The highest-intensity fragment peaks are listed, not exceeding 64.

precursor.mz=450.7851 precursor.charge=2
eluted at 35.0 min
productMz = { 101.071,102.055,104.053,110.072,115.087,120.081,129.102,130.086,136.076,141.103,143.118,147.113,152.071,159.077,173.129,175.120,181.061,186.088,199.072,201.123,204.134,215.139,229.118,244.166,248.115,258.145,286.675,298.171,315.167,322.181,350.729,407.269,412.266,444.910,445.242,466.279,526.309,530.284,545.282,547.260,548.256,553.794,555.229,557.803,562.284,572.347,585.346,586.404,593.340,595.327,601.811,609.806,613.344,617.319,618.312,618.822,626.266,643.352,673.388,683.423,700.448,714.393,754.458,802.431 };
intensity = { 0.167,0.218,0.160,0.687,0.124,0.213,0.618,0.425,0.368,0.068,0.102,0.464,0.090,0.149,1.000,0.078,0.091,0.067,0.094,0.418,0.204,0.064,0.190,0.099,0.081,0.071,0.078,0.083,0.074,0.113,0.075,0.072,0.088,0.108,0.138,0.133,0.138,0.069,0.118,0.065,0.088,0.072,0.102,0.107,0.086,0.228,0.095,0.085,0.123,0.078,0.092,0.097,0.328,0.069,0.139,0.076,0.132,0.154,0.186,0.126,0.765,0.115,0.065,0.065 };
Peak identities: [(147.113, "y1"), (586.404, "y5"), (700.448, "y6"), (350.729, "y6++"), (407.269, "y7++"), (201.123, "b2"), (315.167, "b3"), (683.423, "b6"), (754.458, "b7"), (129.102, "y1-H2O"), (130.086, "y1-NH3"), (173.129, "a2")]
Possible sequences:
#1 SINVRLAK - 98%
Mods: none
Molecular formula: C39H73N13O11
Calculated monoisotopic mass: 899.5553 Da
Matched intensity: 38%
Bond coverage: 5 of 7
Protein's organism: Mus musculus
Peptide ends: one end was not made by the enzyme

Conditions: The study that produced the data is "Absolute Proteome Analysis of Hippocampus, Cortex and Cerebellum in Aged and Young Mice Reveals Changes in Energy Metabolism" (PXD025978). Species: Mus musculus. Sample details: strain: C57BL/10J; extract: SDS lysate, MED FASP LysC and trypsin digest. Enzyme: trypsin. Note that the data were acquired on Q Exactive HF with HCD fragmentation.